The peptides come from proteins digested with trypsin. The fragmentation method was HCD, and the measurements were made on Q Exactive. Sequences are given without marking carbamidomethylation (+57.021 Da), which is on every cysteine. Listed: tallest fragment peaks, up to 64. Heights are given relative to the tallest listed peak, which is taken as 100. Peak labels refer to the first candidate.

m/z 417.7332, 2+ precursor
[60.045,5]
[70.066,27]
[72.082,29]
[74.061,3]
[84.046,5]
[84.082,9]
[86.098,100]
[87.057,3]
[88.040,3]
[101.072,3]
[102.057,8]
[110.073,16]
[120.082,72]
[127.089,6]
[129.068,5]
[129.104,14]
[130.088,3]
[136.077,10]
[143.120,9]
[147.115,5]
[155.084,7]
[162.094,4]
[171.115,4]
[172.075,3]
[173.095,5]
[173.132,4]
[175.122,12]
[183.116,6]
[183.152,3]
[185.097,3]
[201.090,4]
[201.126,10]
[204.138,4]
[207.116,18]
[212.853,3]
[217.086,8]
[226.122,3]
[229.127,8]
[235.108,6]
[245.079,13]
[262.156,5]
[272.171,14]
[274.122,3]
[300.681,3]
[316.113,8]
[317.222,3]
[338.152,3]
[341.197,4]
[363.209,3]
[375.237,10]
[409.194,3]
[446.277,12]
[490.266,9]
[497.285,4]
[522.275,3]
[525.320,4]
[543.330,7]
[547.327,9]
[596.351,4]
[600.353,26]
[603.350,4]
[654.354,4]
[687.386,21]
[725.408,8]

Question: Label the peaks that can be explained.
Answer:
y1 +R	175.122
y2 +S	262.156
y3 +I	375.237
y4 +A	446.277
y5 +P	543.330
y5^2	272.171
y6 +G	600.353
y6^2	300.681
y7 +S	687.386
b2 +FS	235.108
y5-18	525.320
b3-18	274.122
a2	207.116
int(GP-28)	127.089
int(GP)	155.084
int(IS-28)	173.132
int(IS-18)	183.116
int(IS)	201.126
int(GPA)	226.122
immonium S	60.045
immonium P	70.066
immonium L/I	86.098
immonium F	120.082

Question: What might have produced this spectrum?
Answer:
1. FSGPAISR | high, 99%

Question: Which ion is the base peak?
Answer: m/z 86.098, ion immonium L/I, the immonium ion of leucine or isoleucine.